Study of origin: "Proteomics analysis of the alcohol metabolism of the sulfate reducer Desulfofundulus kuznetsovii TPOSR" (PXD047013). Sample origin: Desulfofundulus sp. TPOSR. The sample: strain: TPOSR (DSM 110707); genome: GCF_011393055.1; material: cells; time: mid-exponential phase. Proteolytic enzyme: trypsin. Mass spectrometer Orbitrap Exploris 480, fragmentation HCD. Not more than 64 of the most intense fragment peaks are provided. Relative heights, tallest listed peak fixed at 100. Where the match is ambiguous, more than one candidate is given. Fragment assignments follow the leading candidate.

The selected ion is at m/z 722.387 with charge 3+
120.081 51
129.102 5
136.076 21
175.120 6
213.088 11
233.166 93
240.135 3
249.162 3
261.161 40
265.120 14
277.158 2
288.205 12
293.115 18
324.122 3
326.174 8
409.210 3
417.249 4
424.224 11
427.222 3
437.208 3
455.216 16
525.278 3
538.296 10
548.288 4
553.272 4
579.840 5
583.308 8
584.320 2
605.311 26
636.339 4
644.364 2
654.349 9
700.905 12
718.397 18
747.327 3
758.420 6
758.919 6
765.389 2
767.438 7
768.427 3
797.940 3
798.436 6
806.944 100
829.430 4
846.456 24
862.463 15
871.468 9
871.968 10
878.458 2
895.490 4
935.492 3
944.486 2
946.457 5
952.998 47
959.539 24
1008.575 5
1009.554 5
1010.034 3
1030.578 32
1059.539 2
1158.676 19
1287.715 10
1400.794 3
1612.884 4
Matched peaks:
m/z 120.081: imm(F)
m/z 136.076: imm(Y)
m/z 175.120: y1
m/z 213.088: PD internal
m/z 233.166: a2
m/z 249.162: IY-CO internal
m/z 261.161: b2
m/z 265.120: YE-CO internal
m/z 277.158: IY internal
m/z 288.205: y2
m/z 293.115: YE internal
m/z 326.174: PDL internal
m/z 417.249: y3
m/z 424.224: b3
m/z 455.216: EPDL internal
m/z 525.278: a4
m/z 548.288: y4
m/z 553.272: b4
m/z 579.840: y10^2
m/z 605.311: y5
m/z 644.364: y11^2
m/z 654.349: PDLEKA internal
m/z 700.905: y12^2
m/z 718.397: y6
m/z 758.420: y13^2
m/z 758.919: y13^2 iso1
m/z 797.940: y14-H2O^2
m/z 798.436: y14-NH3^2
m/z 806.944: y14^2
m/z 829.430: y7-NH3
m/z 846.456: y7
m/z 862.463: y15-H2O^2
m/z 871.468: y15^2
m/z 871.968: y15^2 iso1
m/z 944.486: y16-NH3^2
m/z 952.998: y16^2
m/z 959.539: y8
m/z 1030.578: y9
m/z 1158.676: y10
m/z 1287.715: y11
m/z 1400.794: y12
m/z 1612.884: y14
Plausible peptides: {"FIYEPDLEKAIQLGMELR": 0.99}
Formula: C99H157N23O29S
Matched intensity: 89%
Cleavages seen: 16 of 17
Neutral mass: 2164.139 Da
Cleavage: one end was not made by the enzyme
Order taken from the database: F1-I2